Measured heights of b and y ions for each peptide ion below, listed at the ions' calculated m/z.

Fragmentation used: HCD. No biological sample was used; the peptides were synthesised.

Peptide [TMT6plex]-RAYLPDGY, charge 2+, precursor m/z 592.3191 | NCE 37
[
182.081,250 [y1]
239.103,90 [y2]
354.130,30 [y3]
367.232,170 [b4^2+]
386.271,70 [b1]
415.758,120 [b5^2+]
451.182,240 [y4]
457.308,40 [b2]
473.271,999 [b6^2+]
501.782,100 [b7^2+]
564.266,50 [y5]
620.372,230 [b3]
733.456,310 [b4]
945.536,200 [b6]
1002.557,70 [b7]
]

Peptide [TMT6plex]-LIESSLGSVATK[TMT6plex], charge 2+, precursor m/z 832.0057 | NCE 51
[
343.254,999 [b1]
376.276,170 [y1]
456.338,300 [b2]
477.323,100 [y2]
548.361,70 [y3]
585.381,270 [b3]
647.429,10 [y4]
672.413,130 [b4]
759.445,90 [b5]
791.482,10 [y6]
872.529,20 [b6]
929.551,30 [b7]
]

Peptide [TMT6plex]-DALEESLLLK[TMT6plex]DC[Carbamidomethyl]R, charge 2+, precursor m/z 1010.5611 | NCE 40
[
175.119,250 [y1]
335.150,999 [y2]
345.197,569 [b1]
416.234,450 [b2]
450.177,80 [y3]
529.318,340 [b3]
617.363,40 [y8^2+]
658.361,270 [b4]
787.404,200 [b5]
807.434,50 [y4]
874.436,250 [b6]
920.518,70 [y5]
987.520,200 [b7]
1100.604,140 [b8]
1146.687,60 [y7]
1233.719,160 [y8]
1362.761,130 [y9]
1491.804,80 [y10]
1604.888,60 [y11]
1675.925,80 [y12]
]

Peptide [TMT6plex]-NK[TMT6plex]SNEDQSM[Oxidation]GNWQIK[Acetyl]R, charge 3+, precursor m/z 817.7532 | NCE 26
[
175.119,250 [y1]
345.224,90 [y2]
351.239,40 [b2^2+]
451.777,50 [b4^2+]
458.309,80 [y3]
516.298,180 [b5^2+]
573.811,999 [b6^2+]
586.367,60 [y4]
637.841,200 [b7^2+]
681.357,180 [b8^2+]
754.874,90 [b9^2+]
772.446,60 [y5]
783.385,30 [b10^2+]
840.407,130 [b11^2+]
886.489,40 [y6]
933.446,50 [b12^2+]
943.511,140 [y7]
997.476,40 [b13^2+]
1054.523,80 [y15^2+]
1090.546,40 [y8]
1146.615,40 [b6]
1305.637,80 [y10]
]

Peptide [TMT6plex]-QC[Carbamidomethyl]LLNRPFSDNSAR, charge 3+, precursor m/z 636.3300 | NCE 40
[
120.081,60 [Imm-F]
175.119,979 [y1]
246.156,130 [y2]
333.188,60 [y3]
358.229,320 [b1]
447.231,879 [y4]
507.789,140 [b6^2+]
518.259,759 [b2]
556.316,40 [b7^2+]
562.258,90 [y5]
582.281,30 [y10^2+]
629.850,50 [b8^2+]
631.344,639 [b3]
638.823,30 [y11^2+]
649.290,260 [y6]
673.366,80 [b9^2+]
730.880,649 [b10^2+]
744.428,320 [b4]
775.381,120 [y13^2+]
787.901,210 [b11^2+]
796.358,220 [y7]
831.417,170 [b12^2+]
858.471,230 [b5]
866.936,110 [b13^2+]
893.411,999 [y8]
]

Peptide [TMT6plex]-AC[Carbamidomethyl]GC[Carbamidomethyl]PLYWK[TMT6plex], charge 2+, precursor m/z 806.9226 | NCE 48
[
301.207,999 [b1]
376.276,879 [y1]
461.238,669 [b2]
518.259,559 [b3]
562.355,420 [y2]
678.290,969 [b4]
725.418,140 [y3]
775.343,100 [b5]
838.502,50 [y4]
888.427,150 [b6]
935.555,50 [y5]
]

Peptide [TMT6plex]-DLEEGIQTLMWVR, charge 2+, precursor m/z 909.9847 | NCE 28
[
175.119,959 [y1]
274.187,150 [y2]
345.197,999 [b1]
458.281,470 [b2]
460.267,250 [y3]
587.324,779 [b3]
591.307,190 [y4]
704.391,130 [y5]
716.366,829 [b4]
773.388,340 [b5]
805.439,190 [y6]
886.472,460 [b6]
933.497,300 [y7]
1046.582,60 [y8]
1103.603,500 [y9]
1115.578,100 [b8]
1228.662,150 [b9]
1232.646,310 [y10]
1359.703,200 [b10]
1361.688,140 [y11]
1474.772,200 [y12]
1545.782,70 [b11]
1644.850,100 [b12]
]